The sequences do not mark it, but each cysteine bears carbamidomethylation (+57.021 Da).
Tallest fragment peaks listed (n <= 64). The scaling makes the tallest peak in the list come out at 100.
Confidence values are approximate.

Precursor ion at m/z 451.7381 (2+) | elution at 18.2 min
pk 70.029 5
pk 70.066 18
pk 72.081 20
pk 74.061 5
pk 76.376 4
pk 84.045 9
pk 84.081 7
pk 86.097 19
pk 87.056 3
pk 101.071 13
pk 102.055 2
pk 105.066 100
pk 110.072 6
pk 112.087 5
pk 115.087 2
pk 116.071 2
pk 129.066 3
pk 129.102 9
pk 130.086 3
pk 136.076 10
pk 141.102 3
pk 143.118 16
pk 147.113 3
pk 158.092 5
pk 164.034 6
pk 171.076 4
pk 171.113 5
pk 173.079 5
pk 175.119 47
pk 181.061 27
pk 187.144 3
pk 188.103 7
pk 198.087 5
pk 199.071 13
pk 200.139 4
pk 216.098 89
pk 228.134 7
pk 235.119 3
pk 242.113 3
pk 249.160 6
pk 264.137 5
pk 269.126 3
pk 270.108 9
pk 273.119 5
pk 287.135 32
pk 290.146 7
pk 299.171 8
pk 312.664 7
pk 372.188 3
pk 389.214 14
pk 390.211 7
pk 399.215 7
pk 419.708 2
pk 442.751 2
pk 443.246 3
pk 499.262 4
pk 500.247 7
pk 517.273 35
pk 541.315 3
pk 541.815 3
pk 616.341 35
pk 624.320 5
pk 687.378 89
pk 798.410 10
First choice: SQAVQVDR
Conf.: very strong, 99%
Next best: none found
Formula: C36H63N13O14; Mass error: -0.1 ppm; Intensity explained: 63%; Stretches of unproven order: S1-Q2
Assignments:
72.081  imm. V
84.045  imm. Q-NH3
101.071  imm. Q
112.087  imm. R-NH3
143.118  int(AV-CO)
158.092  y1-NH3+
171.113  int(AV)
175.119  y1+
188.103  a2+
198.087  b2-H2O+
199.071  b2-NH3+
200.139  int(VQ-CO)
216.098  b2+
228.134  int(VQ)
269.126  b3-H2O+
270.108  b3-NH3+
273.119  y2-NH3+
287.135  b3+
290.146  y2+
299.171  int(QAV)
372.188  y3-NH3+
389.214  y3+
399.215  y7-H2O++
499.262  y4-H2O+
500.247  y4-NH3+
517.273  y4+
616.341  y5+
687.378  y6+
798.410  y7-NH3+

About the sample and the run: Experimental condition: material: liver. enzyme=trypsin. Peptides were fragmented with HCD.